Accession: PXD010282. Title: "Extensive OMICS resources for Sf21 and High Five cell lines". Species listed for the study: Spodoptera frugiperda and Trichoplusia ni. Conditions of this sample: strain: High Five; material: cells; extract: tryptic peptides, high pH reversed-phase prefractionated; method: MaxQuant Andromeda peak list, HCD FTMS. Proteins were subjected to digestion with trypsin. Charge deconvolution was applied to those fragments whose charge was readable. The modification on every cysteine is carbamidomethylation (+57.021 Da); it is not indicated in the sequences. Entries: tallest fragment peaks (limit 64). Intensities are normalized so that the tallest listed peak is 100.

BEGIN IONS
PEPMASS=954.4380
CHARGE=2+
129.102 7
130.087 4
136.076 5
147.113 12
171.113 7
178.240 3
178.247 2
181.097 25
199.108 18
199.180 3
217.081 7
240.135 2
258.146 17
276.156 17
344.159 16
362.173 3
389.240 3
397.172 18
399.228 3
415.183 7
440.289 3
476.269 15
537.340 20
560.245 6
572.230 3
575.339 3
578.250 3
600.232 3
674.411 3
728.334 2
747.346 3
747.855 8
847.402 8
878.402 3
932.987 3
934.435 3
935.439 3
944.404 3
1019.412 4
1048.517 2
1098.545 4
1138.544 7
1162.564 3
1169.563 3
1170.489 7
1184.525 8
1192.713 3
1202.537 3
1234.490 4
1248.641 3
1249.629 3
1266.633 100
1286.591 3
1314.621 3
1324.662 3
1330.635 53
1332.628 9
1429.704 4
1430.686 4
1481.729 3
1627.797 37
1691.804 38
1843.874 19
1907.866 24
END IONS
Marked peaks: 129.102 -> y1-H2O, 130.087 -> y1-NH3, 136.076 -> immonium Y, 147.113 -> y1, 217.081 -> b2, 258.146 -> y2-H2O, 276.156 -> y2, 344.159 -> internal PTY-H2O, 362.173 -> internal PTY, 389.240 -> y3, 397.172 -> b4-H2O, 415.183 -> b4, 476.269 -> y4, 560.245 -> b5-H2O, 575.339 -> y5, 578.250 -> b5, 674.411 -> y6, 728.334 -> b7-H2O, 747.346 -> y13 2+, 1098.545 -> y10-CH4SO, 1162.564 -> y10, 1234.490 -> b11, 1266.633 -> y12-CH4SO, 1330.635 -> y12, 1429.704 -> y13-CH4SO, 1627.797 -> y15-CH4SO, 1691.804 -> y15, 1907.866 -> parent
Candidate sequences: {"TDPTYPAGFM[+15.9949]DVVSIEK plus a sodium ion in place of a proton (+21.982 Da), site not determined": "90%"}
Measured neutral mass: 1906.861 Da